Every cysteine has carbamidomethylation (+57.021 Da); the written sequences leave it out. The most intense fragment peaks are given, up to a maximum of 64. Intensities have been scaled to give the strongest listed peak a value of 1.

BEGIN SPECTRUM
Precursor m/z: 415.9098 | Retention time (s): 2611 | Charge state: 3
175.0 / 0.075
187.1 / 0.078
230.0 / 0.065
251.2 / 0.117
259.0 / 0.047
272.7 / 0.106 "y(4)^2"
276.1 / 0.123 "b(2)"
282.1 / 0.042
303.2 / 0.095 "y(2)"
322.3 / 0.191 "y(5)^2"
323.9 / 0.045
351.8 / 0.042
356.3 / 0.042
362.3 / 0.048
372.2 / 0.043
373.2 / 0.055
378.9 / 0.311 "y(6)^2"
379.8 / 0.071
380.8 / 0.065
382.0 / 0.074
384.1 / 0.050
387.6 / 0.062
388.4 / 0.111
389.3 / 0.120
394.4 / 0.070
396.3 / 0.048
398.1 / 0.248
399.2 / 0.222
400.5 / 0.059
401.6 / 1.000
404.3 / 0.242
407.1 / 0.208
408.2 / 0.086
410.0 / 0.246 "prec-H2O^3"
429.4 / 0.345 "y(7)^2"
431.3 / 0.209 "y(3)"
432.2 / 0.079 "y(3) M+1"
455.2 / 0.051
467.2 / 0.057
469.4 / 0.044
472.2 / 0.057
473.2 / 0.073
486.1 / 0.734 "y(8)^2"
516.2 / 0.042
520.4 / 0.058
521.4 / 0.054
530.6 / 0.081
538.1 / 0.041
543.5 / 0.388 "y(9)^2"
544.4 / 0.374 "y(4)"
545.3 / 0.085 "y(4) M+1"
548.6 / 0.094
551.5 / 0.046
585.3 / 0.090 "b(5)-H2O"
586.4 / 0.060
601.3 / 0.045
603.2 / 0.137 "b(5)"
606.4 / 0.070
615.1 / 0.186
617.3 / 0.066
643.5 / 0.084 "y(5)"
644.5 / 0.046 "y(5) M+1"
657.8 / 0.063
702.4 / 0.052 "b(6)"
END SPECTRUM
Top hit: CDLTLVIQRK
Confidence: confident, 99%
Modifications: only the fixed ones; Formula: C53H96N16O16S; Calculated mass: 1244.6911 Da; Precursor error: +13.2 ppm; Explained intensity: 44%; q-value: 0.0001; Neutral mass: 1244.708 Da

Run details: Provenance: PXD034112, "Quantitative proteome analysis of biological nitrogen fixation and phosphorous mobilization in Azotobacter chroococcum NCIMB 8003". Conditions of this sample: organism: Azotobacter chroococcum; strain: NCIMB 8003; material: cells. The proteins were cleaved with trypsin. MS instrument: Orbitrap Fusion | fragmentation: CID. Low-resolution MS/MS; allow 0.5 m/z on fragment masses.